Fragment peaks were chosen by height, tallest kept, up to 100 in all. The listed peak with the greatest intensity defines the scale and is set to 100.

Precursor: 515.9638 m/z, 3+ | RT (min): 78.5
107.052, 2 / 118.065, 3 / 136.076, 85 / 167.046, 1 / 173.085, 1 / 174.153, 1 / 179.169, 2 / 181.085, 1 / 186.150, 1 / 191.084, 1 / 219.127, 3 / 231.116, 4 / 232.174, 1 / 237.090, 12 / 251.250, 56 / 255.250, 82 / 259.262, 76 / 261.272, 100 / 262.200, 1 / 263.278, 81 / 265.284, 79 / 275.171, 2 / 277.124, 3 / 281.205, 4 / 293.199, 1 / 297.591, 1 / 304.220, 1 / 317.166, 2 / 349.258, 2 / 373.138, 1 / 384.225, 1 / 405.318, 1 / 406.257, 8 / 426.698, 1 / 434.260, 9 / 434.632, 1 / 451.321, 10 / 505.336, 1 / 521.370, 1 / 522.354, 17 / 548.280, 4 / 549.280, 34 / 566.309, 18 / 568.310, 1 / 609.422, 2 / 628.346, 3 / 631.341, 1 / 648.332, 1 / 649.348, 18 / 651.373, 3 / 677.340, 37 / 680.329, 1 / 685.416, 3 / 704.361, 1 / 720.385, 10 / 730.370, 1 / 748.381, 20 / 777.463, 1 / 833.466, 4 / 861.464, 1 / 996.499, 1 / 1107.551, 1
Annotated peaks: {"y1": 451.321, "y2": 522.354, "y3": 685.416, "b1": 434.260, "b2": 549.280, "b3": 677.340, "b4": 748.381, "b5": 861.464, "y2-NH3": 505.336, "b4-H2O": 730.370, "a1": 406.257, "a3": 649.348, "a4": 720.385, "a5": 833.466, "Y immonium": 136.076}
Peptide call: (tmtpro)-EDQALYAK(tmtpro) [0.99]
Chemical formula: C57[13C]14H114N12[15N]4O21; Error: +0.0 ppm; Explained intensity: 31%; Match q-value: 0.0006; From protein: 2'-deoxynucleoside 5'-phosphate N-hydrolase 1 (Dnph1, G3HYT5); Stretches of unproven order: none

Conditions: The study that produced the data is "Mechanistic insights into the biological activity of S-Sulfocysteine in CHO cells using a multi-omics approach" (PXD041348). Sample origin: Cricetulus griseus. Conditions of this sample: run type: fraction series; strain: CHO-K1 GS; material: cells; extract: tryptic peptides, high pH reversed-phase fraction; fraction: fraction 2. Digestion enzyme: trypsin. The peptides were measured on timsTOF Pro.